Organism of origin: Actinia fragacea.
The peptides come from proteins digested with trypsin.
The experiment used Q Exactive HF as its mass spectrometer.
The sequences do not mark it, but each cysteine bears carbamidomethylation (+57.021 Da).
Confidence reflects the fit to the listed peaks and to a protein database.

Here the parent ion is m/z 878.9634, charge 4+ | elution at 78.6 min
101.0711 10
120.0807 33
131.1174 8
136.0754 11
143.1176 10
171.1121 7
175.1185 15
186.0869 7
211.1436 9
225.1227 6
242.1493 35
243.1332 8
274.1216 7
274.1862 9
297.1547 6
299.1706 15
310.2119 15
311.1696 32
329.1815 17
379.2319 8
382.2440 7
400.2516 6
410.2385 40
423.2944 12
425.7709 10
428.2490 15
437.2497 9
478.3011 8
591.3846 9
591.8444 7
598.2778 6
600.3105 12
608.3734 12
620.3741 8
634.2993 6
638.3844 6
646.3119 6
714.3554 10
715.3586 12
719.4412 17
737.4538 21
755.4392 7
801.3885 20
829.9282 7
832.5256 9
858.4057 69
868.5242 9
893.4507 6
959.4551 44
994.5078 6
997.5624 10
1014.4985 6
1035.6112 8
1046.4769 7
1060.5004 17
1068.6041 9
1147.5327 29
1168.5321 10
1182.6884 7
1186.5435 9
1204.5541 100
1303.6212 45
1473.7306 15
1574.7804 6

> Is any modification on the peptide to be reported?
Negative.

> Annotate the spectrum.
y1 = 175.1185; y2 = 274.1862; y3 = 437.2497; y4 = 600.3105; y5 = 714.3554; y6 = 801.3885; y7 = 858.4057; y8 = 959.4551; y9 = 1060.5004; y10 = 1147.5327; y11 = 1204.5541; y12 = 1303.6212; y14 = 1473.7306; y15 = 1574.7804; b2 = 242.1493; b3 = 329.1815; b4 = 428.2490; b6 = 638.3844; b7 = 737.4538; b10 = 1035.6112; b11 = 1182.6884; y11-H2O = 1186.5435; b2-NH3 = 225.1227; b3-H2O = 311.1696; b4-H2O = 410.2385; b6-H2O = 620.3741; b7-H2O = 719.4412; b8-H2O = 832.5256; a4 = 400.2516; int(IG-CO) = 143.1176; int(IG) = 171.1121; int(GQ) = 186.0869; int(PL) = 211.1436; int(LE) = 243.1332; int(IGQ) = 299.1706; int(VPL) = 310.2119; int(PLVI) = 423.2944; int(PLVIGQ) = 608.3734; imm. Q = 101.0711; imm. F = 120.0807; imm. Y = 136.0754

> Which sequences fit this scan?
IQSVPLVIGQFLEAVDQTTGIVGSTTGSNYYVR
Reliability: 99%
Competing matches: none